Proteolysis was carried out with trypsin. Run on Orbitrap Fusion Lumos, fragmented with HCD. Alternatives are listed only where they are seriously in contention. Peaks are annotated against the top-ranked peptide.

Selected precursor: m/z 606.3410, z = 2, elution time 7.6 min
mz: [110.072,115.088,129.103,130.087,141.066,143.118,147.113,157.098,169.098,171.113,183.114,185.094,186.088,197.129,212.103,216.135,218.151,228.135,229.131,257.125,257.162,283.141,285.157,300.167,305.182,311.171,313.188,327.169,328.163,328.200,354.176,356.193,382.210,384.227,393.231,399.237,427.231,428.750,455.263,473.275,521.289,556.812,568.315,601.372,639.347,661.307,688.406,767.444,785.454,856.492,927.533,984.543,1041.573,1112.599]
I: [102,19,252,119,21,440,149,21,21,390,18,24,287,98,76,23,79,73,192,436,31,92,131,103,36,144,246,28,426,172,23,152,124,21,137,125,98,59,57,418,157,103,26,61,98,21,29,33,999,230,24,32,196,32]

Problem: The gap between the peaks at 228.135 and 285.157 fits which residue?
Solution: For a gap of 57.022, the match is glycine (G), with residue mass 57.021.

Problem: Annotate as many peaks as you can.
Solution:
129.10 y1-H2O
130.09 y1-NH3
143.12 a2
147.11 y1
157.10 PS-CO internal
169.10 AP internal
171.11 b2
185.09 PS internal
186.09 AGG internal
216.14 SK internal
218.15 y2
228.14 b3
257.13 AGGA internal
257.16 a4
285.16 b4
305.18 y3
313.19 PSK internal
327.17 AAPS internal
328.20 a5
356.19 b5
384.23 y8-H2O++
393.23 y8++
399.24 a6
427.23 b6
428.75 y9++
455.26 y5-H2O
473.28 y5
521.29 y12++
556.81 y13++
568.32 PSKPAS internal
601.37 y6
688.41 y7
767.44 y8-H2O
785.45 y8
856.49 y9
927.53 y10
984.54 y11
1041.57 y12
1112.60 y13

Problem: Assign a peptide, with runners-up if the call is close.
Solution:
1. VAGGAAPSKPASAK, probability 0.99

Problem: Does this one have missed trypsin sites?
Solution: No.

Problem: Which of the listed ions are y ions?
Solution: y1, y2, y3, y5, y6, y7, y8, y9, y10, y11, y12 and y13.

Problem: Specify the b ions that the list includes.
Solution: b2, b3, b4, b5 and b6.